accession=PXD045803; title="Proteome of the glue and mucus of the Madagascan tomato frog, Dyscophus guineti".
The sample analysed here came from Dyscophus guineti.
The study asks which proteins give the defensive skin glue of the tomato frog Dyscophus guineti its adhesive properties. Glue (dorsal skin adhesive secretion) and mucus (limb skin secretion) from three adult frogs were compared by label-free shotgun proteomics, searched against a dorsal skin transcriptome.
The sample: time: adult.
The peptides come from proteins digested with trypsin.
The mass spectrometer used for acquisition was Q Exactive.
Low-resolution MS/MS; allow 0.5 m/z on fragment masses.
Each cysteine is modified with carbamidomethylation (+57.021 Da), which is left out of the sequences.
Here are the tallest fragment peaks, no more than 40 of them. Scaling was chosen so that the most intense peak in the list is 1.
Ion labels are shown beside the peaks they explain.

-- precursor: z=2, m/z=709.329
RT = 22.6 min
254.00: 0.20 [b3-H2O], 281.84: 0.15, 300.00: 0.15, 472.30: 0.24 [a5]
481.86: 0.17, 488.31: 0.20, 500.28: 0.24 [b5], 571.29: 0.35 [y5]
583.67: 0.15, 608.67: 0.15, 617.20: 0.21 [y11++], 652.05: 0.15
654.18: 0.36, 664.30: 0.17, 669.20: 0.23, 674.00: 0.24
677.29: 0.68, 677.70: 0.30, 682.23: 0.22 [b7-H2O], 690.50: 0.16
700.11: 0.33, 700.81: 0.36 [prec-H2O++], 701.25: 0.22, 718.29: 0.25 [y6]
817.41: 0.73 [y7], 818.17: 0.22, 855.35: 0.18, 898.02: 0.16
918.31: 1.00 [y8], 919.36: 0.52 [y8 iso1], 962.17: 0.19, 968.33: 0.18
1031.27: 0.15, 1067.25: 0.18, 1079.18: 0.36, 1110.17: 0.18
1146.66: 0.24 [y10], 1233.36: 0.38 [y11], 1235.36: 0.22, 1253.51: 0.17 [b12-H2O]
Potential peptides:
#1 SPSDITVM[Oxidation]SSSYK (very high, 99%)
Modified residues: oxidation on M8; Molecular formula: C59H96N14O24S; Calculated monoisotopic mass: 1416.6443 Da; Intensity explained: 47%; Cleavages seen: 6 of 12; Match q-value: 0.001; Protein match: PRIT domain-containing protein (A0AAU7BBB6); Position in protein: 1017-1029; Measured neutral mass: 1416.643 Da; Residues the ladder does not order: S1-P2, D4-I5, S9-K13